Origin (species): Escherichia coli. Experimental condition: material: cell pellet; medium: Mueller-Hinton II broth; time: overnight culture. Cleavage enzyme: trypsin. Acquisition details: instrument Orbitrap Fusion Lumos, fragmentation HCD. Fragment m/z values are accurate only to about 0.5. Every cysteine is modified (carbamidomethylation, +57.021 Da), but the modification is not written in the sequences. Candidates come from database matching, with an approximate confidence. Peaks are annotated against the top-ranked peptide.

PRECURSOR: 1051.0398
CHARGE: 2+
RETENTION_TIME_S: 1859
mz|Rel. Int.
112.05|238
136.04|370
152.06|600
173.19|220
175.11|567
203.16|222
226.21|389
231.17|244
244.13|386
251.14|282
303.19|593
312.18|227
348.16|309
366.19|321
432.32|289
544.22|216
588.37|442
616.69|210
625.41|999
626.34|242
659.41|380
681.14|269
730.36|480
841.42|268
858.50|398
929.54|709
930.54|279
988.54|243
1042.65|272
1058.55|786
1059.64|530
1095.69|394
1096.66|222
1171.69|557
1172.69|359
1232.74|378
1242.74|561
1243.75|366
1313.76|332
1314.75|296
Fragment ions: y(1) (175.11), y(5) (625.41), y(9) (1095.69), y(10) (1232.74), y(11)²⁺ (681.14), b(3) (366.19), b(5) (626.34), b(3)-H2O (348.16), b(8)-H2O (988.54), a(2) (251.14), a(7) (841.42), y(9)+i (1096.66)
Assignment: FMSLFDKHNKLDHEIAR (probable, 90%)
Modifications: none
Elemental formula: C94H145N27O26S
Calculated mass: 2100.0575 Da
Error: +3.6 ppm
Protein match: Uncharacterized protein YdcH (ydcH, P0ACW6)
Organism: Escherichia coli
Precursor neutral mass: 2100.065 Da
Stretches of unproven order: F1-S3, L4-F5, N9-D12, H13-A16